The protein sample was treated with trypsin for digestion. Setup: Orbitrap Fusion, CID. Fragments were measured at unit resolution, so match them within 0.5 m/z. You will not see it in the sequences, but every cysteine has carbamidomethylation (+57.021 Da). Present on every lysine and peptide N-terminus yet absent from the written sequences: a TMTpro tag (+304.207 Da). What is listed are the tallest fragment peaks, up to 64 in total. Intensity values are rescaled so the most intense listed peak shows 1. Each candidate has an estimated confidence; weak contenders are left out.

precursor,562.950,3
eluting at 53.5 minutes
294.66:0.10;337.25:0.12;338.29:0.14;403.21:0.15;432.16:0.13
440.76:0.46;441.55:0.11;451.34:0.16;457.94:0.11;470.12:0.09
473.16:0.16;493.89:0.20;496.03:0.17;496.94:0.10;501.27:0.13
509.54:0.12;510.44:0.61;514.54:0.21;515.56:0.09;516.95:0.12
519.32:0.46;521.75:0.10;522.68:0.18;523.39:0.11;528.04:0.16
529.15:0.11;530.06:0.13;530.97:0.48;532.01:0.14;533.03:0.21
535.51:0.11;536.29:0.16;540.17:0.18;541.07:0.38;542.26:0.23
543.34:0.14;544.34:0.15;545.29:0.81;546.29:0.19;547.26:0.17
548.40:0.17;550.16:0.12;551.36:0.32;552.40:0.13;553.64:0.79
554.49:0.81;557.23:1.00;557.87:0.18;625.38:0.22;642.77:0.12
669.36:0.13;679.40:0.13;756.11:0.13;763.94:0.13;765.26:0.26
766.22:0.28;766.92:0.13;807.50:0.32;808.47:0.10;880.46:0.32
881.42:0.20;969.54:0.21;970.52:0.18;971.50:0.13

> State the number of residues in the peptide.
The peptide is 11 residues long.

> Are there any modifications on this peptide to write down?
No.

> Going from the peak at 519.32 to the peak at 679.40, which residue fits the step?
Gap: 160.08 | Match: cysteine (C) with carbamidomethylation | Residue mass: 160.03

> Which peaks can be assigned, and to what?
[(403.21, "y3+"), (440.76, "y7++"), (519.32, "b2+"), (540.17, "y4+"), (557.23, "parent-H2O+++"), (642.77, "b8++"), (669.36, "y5+"), (679.40, "b3+"), (807.50, "b4+"), (808.47, "b4+ 13C"), (880.46, "y7+"), (881.42, "y7+ 13C")]

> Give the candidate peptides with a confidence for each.
TLCQPNEHNNR (confidence 98%)